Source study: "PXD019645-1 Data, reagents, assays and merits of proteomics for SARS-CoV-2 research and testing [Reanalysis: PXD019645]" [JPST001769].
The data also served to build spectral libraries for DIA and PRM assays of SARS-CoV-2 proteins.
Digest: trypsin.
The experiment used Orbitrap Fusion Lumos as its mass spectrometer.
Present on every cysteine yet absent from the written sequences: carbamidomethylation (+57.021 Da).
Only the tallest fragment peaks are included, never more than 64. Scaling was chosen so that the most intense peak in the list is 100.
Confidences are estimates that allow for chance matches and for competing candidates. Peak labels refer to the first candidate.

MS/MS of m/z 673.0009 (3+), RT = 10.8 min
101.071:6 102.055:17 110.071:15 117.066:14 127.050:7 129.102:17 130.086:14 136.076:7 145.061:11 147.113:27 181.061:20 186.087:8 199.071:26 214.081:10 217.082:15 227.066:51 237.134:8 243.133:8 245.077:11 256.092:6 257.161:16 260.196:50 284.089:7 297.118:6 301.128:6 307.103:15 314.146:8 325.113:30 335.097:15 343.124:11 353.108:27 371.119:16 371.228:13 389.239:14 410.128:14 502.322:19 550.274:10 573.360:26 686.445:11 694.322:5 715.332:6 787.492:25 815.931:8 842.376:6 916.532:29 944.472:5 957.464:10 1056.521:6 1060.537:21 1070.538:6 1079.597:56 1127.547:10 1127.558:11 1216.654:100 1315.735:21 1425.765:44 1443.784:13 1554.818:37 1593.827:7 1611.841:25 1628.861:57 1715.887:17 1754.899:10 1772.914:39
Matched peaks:
mz,ion
147.113,y_1
260.196,y_2
389.239,y_3
502.322,y_4
573.360,y_5
686.445,y_6
787.492,y_7
916.532,y_8
1079.597,y_9
1216.654,y_10
1315.735,y_11
1443.784,y_12
1628.861,y_14
1715.887,y_15
1772.914,y_16
944.472,y_17^2
245.077,b_2
129.102,y_1-H2O
130.086,y_1-NH3
371.228,y_3-H2O
1425.765,y_12-H2O
1554.818,y_13-NH3
1611.841,y_14-NH3
1754.899,y_16-H2O
227.066,b_2-H2O
284.089,b_3-H2O
371.119,b_4-H2O
102.055,a_1
217.082,a_2
117.066,internal GS-CO
127.050,internal GS-H2O
145.061,internal GS
186.087,internal GQ
237.134,internal VH
243.133,internal LE
301.128,internal HY
314.146,internal GQQ
101.071,imm Q
110.071,imm H
136.076,imm Y
Hits:
1) EDGSGQQVHYETLALELK, probability 0.99
Calculated mass: 2015.9800 Da | Share of listed intensity explained: 74% | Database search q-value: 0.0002 | Residues whose order the peaks leave open: G5-Q6